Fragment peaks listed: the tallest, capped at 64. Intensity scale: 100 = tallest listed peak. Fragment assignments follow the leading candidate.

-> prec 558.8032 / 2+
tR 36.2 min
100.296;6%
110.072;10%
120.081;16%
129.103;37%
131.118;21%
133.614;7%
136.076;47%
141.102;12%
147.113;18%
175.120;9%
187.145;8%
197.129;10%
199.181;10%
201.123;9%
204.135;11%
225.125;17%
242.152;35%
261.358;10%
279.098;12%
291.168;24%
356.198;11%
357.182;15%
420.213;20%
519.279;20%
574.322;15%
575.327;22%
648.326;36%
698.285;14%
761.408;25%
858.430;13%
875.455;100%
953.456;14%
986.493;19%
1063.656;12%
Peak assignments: y1-H2O = 129.103, y1 = 147.113, y2 = 204.135, b2-NH3 = 225.125, b2 = 242.152, y3 = 291.168, b3 = 356.198, NIQ[+0.9840] internal = 357.182, y4 = 420.213, y5 = 519.279, y6 = 648.326, y7 = 761.408, y8-NH3 = 858.430, y8 = 875.455, b9-NH3 = 953.456, y9-NH3 = 986.493
Candidate: IQNIQ[+0.9840]VESGK, probability 99%
Calculated monoisotopic mass: 1115.5823 Da; Backbone bonds with an ion: 8 of 9; Measured neutral mass: 1115.592 Da; Order not fixed by the main ion series: I1-Q2

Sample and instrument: The protease used was trypsin. MS/MS on Orbitrap Fusion Lumos, fragmentation by HCD.